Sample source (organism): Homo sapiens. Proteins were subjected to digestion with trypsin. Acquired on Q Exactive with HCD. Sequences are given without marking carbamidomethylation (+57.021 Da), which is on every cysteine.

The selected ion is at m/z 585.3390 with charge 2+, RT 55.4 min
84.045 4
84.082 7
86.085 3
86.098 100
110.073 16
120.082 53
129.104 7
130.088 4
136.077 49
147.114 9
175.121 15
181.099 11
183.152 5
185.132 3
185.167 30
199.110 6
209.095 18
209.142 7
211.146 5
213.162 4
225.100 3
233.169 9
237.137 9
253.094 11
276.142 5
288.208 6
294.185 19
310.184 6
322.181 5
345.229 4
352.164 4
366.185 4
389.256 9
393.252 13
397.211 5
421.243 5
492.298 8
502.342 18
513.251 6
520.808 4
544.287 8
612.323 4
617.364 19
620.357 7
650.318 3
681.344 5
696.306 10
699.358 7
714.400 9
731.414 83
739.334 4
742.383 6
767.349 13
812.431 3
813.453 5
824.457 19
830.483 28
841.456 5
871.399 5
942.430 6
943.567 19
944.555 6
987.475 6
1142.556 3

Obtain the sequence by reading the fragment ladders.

From precursor m/z 585.3390 and charge 2+, the neutral mass comes to 1168.663 Da.

Start at 19.018 (water plus a proton) and follow the y series from the C-terminus:
y1 175.121: +156.103 = R
y2 288.208: +113.087 = L/I
y3 389.256: +101.048 = T
y4 502.342: +113.086 = L/I
y5 617.364: +115.022 = D
y6 731.414: +114.050 = N
y7 830.483: +99.069 = V
y8 943.567: +113.084 = L/I
The gap from the last y ion to the whole peptide (MH+) is 226.10, which corresponds to possibly E + P (order not shown)

These singly charged ions give only part of the sequence: [gap 226.10]LVNDLTLR. Read L as L or I.

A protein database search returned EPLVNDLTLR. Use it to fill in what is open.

226.10 Da is EP, whose residues add up to 226.095.
The peptide's calculated mass is 1168.645 Da.

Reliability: confident
Interpreted peaks: 175.12 = y1 | 288.21 = y2 | 389.26 = y3 | 502.34 = y4 | 617.36 = y5 | 731.41 = y6 | 830.48 = y7 | 943.57 = y8 | 520.81 = y9^2 | 813.45 = y7-17 | 209.10 = b2-18 | 322.18 = b3-18 | 650.32 = b6-18 | 199.11 = a2 | 183.15 = int(PL-28) | 185.17 = int(LV-28) | 211.15 = int(PL) | 213.16 = int(LV) | 84.05 = imm(E-18) | 86.10 = imm(L/I)